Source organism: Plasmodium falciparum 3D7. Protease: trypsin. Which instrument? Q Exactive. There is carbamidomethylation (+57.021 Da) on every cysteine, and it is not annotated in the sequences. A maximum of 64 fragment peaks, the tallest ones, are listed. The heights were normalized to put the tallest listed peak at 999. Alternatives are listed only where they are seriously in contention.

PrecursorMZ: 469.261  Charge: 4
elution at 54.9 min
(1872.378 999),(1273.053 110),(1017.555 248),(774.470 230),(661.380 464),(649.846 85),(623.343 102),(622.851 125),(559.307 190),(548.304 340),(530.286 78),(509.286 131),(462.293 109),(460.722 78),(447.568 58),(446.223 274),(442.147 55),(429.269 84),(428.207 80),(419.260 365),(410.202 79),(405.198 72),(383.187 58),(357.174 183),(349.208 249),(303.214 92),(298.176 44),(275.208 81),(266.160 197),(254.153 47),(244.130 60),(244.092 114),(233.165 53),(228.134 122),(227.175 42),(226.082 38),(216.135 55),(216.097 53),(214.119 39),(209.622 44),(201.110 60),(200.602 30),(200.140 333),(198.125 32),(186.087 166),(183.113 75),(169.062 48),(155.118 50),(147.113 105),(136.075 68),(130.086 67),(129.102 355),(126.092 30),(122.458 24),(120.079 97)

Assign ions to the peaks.
y1 at 147.113; y2 at 275.208; y4 at 419.260; y5 at 548.304; y6 at 661.380; y7 at 774.470; y9 at 1017.555; y9²⁺ at 509.286; y11²⁺ at 622.851; b2 at 244.130; b4 at 446.223; b5 at 559.307; y1-H2O at 129.102; y1-NH3 at 130.086; y5-H2O at 530.286; y12-NH3²⁺ at 649.846; b4-H2O at 428.207; a2 at 216.135; internal INE at 357.174

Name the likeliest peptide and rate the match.
* N[Deamidated]KTTIANINELIEGSKK (0.98)

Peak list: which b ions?
b2, b4 and b5.

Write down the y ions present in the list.
y1, y2, y4, y5, y6, y7, y9 and y11.

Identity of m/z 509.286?
The peak at m/z 509.286 is y9²⁺: the last 9 residues (NELIEGSKK), charge 2+.

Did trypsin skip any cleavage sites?
The number of missed sites is 2: after K2 and K16.